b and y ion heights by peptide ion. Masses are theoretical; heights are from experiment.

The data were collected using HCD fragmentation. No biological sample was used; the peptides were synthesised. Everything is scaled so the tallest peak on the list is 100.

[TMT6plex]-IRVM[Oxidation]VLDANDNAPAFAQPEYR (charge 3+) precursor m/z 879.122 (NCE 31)
175.119 5 y1
338.182 12 y2
343.254 2 b1
479.309 2 b6++
536.823 23 b7++
539.769 25 y9++
564.278 27 y4
572.341 3 b8++
575.288 3 y10++
629.363 5 b9++
686.876 35 b10++
692.336 10 y5
743.898 45 b11++
763.373 18 y6
779.416 42 b12++
827.943 2 b13++
863.461 5 b14++
910.442 20 y7
936.996 3 b15++
972.514 3 b16++
981.479 17 y8
1036.543 5 b17++
1072.639 3 b7
1078.532 100 y9
1149.569 10 y10
1257.719 2 b9
1263.612 12 y11
1372.746 5 b10
1378.639 3 y12
1486.789 3 b11
1492.682 2 y13
1557.826 8 b12
1563.719 5 y14

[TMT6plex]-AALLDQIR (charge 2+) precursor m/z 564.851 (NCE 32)
175.119 41 y1
288.203 4 y2
301.207 18 b1
372.244 17 b2
416.262 97 y3
485.328 32 b3
531.289 5 y4
598.413 27 b4
644.373 8 y5
713.440 100 b5
757.457 10 y6
828.494 23 y7
841.498 43 b6
954.582 14 b7

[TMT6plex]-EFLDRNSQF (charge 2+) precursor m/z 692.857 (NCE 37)
166.086 14 y1
294.145 3 y2
359.213 58 b1
445.750 30 b5++
502.772 14 b6++
506.281 47 b2
546.288 14 b7++
610.317 24 b8++
651.321 82 y5
734.392 100 b4
766.348 13 y6
879.432 29 y7
890.493 7 b5
1026.500 56 y8
1091.568 5 b7